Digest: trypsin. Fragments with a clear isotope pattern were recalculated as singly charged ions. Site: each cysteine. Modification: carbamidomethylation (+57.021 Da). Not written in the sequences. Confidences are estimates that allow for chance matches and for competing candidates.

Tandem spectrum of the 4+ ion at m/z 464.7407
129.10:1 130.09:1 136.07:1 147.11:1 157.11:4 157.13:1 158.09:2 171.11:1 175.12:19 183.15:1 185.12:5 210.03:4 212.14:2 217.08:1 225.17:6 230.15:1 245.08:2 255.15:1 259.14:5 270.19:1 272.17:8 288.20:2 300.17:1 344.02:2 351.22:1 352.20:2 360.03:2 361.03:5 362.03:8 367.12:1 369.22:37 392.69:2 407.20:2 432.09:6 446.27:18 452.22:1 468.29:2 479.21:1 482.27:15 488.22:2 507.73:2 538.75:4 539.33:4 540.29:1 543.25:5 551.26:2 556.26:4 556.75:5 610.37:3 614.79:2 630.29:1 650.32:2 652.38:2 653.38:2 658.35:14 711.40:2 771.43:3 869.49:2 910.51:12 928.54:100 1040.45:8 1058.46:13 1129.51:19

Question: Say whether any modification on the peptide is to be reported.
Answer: No reportable modification.

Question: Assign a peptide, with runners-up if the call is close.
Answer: EDASIQHGHTAVAAVPPR
Confidence: secure

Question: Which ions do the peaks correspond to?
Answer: 369.22 -> y3 | 175.12 -> y1 | 1129.51 -> b11-H2O | 1058.46 -> b10-H2O | 272.17 -> y2 | 185.12 -> y3++ | 157.11 -> y1-H2O | 539.33 -> y5 | 538.75 -> b10++ | 610.37 -> y6 | 158.09 -> y1-NH3 | 614.79 -> b12-H2O++ | 352.20 -> y3-NH3 | 488.22 -> b9++ | 468.29 -> y4 | 650.32 -> b13-H2O++ | 245.08 -> b2 | 351.22 -> y3-H2O | 255.15 -> y2-NH3 | 479.21 -> b9-H2O++ | 217.08 -> a2

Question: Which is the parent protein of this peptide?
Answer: alpha-glucosidase (LOC113492491, A0A7E5VBV1, Trichoplusia ni), residues 504 to 521.

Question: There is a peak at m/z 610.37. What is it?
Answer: The peak at m/z 610.37 is y6: the last 6 residues (AAVPPR), charge 1+.

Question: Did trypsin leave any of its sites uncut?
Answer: No site was missed.